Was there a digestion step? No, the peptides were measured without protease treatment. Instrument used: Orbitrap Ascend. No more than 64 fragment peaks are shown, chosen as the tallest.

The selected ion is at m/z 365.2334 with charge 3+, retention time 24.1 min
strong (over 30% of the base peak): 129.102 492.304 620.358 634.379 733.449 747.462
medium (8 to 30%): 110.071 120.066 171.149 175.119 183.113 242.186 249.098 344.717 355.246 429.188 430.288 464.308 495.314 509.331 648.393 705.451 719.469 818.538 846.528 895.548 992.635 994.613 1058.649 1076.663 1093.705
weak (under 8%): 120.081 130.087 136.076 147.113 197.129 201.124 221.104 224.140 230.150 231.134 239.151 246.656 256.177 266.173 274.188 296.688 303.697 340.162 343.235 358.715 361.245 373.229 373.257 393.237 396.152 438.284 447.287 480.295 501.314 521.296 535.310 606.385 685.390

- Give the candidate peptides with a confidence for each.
  - VVRHQLLKT, probability 0.99

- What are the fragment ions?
  b5+: 620.36
b6+: 733.45
b4+: 492.30
a6+: 705.45
b7+: 846.53
a4+: 464.31
y8+: 994.61
b3+: 355.25
y1+: 120.07
H immonium: 110.07
a7+: 818.54
a2+: 171.15
y7+: 895.55
b6-NH3++: 358.72
internal VRHQ: 521.30
internal VRH: 393.24
internal RHQL: 535.31
y2-NH3+: 231.13
y3-H2O+: 343.24
b4++: 246.66
y3+: 361.25
y2-H2O+: 230.15

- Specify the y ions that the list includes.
  y1, y3, y7 and y8.

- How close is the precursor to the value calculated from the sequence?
  By calculation the m/z is 365.2329, which means an error of +1.5 ppm.

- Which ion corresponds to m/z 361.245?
  The peak at m/z 361.245 is the ion y3+, which here means the last 3 residues (LKT), charge 1+.

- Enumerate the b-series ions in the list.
  b3, b4, b5, b6 and b7.